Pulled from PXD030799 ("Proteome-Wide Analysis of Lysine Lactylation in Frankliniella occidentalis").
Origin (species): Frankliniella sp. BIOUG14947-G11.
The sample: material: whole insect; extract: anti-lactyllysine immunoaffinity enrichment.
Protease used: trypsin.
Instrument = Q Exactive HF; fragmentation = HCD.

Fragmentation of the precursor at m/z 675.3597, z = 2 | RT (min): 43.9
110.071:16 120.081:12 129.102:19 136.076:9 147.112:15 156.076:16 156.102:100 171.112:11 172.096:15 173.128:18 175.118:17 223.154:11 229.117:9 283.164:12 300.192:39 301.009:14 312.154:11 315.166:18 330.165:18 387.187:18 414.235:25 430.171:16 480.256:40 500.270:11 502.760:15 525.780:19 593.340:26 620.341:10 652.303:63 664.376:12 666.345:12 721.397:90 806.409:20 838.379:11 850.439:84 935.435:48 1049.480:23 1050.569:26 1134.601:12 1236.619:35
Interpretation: IGEK(lac)EGAISAFR
Conf.: 0.90
Also possible: none
Modified residues: lactylation on K4
Chemical formula: C59H96N16O20
Precursor error: +4.6 ppm
Share of listed intensity explained: 39%
Measured neutral mass: 1348.705 Da
Fragment assignments: {"y1": 175.118, "y4": 480.256, "y5": 593.340, "y6": 664.376, "y7": 721.397, "y8": 850.439, "y9++": 525.780, "y11": 1236.619, "b2": 171.112, "b4": 500.270, "p-H2O++": 666.345, "GEK(lac) internal": 387.187, "imm(F)": 120.081}